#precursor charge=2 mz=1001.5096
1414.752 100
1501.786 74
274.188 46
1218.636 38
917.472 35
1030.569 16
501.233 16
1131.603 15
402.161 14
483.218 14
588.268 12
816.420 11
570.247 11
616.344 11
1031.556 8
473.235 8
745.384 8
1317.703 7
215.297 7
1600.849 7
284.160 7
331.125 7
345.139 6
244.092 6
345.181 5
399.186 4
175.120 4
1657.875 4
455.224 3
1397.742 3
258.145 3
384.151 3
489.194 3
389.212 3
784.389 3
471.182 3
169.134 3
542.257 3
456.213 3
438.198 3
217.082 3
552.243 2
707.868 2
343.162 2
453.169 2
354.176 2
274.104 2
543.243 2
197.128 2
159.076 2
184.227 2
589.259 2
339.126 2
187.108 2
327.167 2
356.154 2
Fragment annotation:
159.076 → internal TG
169.134 → internal PV-CO
175.120 → y1
187.108 → internal VS
197.128 → internal PV
217.082 → internal DT
244.092 → b3
258.145 → internal TGV
274.104 → internal DTG
274.188 → y2
284.160 → internal VSP
343.162 → internal NLD
345.139 → b4
384.151 → b5-H2O
389.212 → y3
402.161 → b5
473.235 → a6
483.218 → b6-H2O
501.233 → b6
570.247 → b7-H2O
588.268 → b7
616.344 → y5
707.868 → y13 2+
745.384 → y6
784.389 → b9
816.420 → y7
917.472 → y8
1030.569 → y9
1131.603 → y10
1218.636 → y11
1317.703 → y12
1397.742 → y13-NH3
1414.752 → y13
1501.786 → y14
1600.849 → y15
1657.875 → y16
Likeliest peptide: GADTGVSPVSTITAENLDVR, 99%
Modifications: none
Molecular formula: C83H140N24O33
Monoisotopic mass: 2001.0015 Da
Precursor error: +1.6 ppm
Explained intensity: 88%
Bonds covered: 16 of 19

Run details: The sample: organism: biofilm bacterial community (Sphingomonas, Caulobacter, Acidovorax); material: biofilm scraped from pool wall; setting: storage pool for radioactive materials in a nuclear facility. Enzyme used for proteolysis: trypsin. Instrument = Q Exactive HF.